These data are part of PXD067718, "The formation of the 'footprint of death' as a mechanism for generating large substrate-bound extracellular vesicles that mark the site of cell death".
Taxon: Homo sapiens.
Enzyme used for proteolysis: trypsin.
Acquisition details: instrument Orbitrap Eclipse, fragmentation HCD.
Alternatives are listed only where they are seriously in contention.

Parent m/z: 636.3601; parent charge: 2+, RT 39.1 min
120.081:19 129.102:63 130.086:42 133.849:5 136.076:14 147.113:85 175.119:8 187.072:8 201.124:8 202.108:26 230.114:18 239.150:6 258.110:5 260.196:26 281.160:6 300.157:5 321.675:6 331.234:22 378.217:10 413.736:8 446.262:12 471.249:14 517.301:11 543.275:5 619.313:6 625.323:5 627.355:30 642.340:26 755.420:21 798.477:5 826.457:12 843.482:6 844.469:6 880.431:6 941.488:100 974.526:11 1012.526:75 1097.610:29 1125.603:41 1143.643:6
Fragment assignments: 147.11 y1 +K, 260.20 y2 +L, 331.23 y3 +A, 446.26 y4 +D, 517.30 y5 +A, 843.48 y8 +NVL, 974.53 y9 +M, 543.28 b4, 642.34 b5 +V, 321.68 b5++, 755.42 b6 +L, 378.22 b6++, 826.46 b7 +A, 413.74 b7++, 941.49 b8 +D, 471.25 b8++, 1012.53 b9 +A, 1125.60 b10 +L, 129.10 y1-H2O, 130.09 y1-NH3, 281.16 b2-NH3, 625.32 b5-NH3, 1097.61 a10, 627.36 parent-H2O++, 187.07 int(AD), 258.11 int(ADA), 300.16 int(LAD)
Hits:
* [Acetyl]-VRMNVLADALK (high, 99%)
Mass error: -0.9 ppm
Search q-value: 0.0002
Protein match: Small ribosomal subunit protein uS8 (RPS15A, P62244)
Location: 2-12
Measured neutral mass: 1270.706 Da
Order not shown by the fragments: V1-R2